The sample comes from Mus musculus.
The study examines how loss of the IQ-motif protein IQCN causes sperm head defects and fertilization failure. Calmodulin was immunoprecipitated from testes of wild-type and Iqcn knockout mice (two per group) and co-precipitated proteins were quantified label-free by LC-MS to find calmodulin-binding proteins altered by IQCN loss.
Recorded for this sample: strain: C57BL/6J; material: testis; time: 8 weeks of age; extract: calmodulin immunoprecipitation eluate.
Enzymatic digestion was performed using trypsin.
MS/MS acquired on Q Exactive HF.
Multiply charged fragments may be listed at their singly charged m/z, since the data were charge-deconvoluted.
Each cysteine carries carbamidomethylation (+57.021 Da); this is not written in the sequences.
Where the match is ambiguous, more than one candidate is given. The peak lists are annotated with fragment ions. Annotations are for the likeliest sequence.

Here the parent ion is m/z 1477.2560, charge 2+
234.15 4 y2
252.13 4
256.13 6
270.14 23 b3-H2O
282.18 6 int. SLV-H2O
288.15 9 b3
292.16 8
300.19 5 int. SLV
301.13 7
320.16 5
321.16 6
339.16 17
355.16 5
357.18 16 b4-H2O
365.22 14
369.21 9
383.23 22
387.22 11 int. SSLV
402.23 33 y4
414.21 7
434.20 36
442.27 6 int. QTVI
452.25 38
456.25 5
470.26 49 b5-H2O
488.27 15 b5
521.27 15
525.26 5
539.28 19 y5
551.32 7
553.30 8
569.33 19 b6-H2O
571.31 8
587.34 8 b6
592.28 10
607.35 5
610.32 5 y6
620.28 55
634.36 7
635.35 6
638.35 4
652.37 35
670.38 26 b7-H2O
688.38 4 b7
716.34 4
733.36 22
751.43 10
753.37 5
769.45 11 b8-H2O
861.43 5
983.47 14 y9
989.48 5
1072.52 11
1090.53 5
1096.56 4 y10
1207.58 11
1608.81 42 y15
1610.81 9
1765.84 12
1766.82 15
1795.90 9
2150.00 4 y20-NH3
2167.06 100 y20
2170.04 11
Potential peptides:
1. SLSSLVTVPSSTWPSQTVICNVAHPASK (fairly high)
Mass error: -1.4 ppm
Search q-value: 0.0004
Precursor neutral mass: 2952.497 Da